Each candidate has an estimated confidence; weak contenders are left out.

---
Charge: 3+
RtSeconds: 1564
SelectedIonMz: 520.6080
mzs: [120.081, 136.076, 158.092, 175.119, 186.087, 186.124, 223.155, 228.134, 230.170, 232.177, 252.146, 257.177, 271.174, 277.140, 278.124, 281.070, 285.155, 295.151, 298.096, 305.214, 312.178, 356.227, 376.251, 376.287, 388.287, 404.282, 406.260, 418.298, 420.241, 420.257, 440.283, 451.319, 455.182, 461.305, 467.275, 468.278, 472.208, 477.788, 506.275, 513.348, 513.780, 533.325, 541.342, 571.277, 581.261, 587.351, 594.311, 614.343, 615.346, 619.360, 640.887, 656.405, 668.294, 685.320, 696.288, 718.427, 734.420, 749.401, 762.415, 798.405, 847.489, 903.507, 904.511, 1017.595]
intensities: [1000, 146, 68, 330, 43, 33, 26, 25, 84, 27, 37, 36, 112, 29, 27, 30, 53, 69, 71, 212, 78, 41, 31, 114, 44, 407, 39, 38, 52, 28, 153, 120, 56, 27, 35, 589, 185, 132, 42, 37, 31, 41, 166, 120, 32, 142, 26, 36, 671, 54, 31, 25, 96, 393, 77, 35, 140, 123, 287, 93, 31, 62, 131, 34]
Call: [+304.2071]-YFFINVC[+57.0215]HR, probability 0.99
Elemental formula: C67[13C]7H107N17[15N]2O16S
Theoretical neutral mass: 1558.8039 Da
Matched intensity: 65%
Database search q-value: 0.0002
Protein match: Cation-independent mannose-6-phosphate receptor (Igf2r, Q07113)
Order not fixed by the main ion series: none
Marked peaks: [(175.12, "y1"), (312.18, "y2"), (472.21, "y3"), (571.28, "y4"), (685.32, "y5"), (798.41, "y6"), (468.28, "b1"), (615.35, "b2"), (762.42, "b3"), (158.09, "y1-NH3"), (295.15, "y2-NH3"), (455.18, "y3-NH3"), (668.29, "y5-NH3"), (440.28, "a1"), (587.35, "a2"), (734.42, "a3"), (228.13, "internal-IN"), (298.10, "internal-C[+57.0215]H"), (120.08, "F immonium"), (136.08, "Y immonium"), (305.21, "whole tag")]
Probably co-isolated: [+304.2071]-VHIGQVIMSIR, 3+, precursor 519.65. Ions: y4 506.28, b2 541.34, y5 619.36, y6 718.43, y8 903.51

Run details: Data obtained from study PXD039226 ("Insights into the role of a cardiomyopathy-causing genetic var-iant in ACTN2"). Organism of origin: Mus musculus. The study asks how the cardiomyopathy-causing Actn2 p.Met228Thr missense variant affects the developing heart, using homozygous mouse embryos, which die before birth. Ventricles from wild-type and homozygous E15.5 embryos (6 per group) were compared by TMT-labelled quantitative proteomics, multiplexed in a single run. E15.5 ventricular samples prepared and TMTpro 16-plex labelled with the EasyPep mini MS sample prep kit; LC-MS/MS on a Q Exactive HF; Proteome Discoverer 2.2 search against UniProt at 5% FDR. Recorded for this sample: strain: C57BL/6J; material: embryonic heart ventricle; time: embryonic day 15.5; multiplexed genotypes: wild type and homozygous Actn2 p.Met228Thr (6 each). The digest was prepared with trypsin. MS/MS acquired on Q Exactive HF.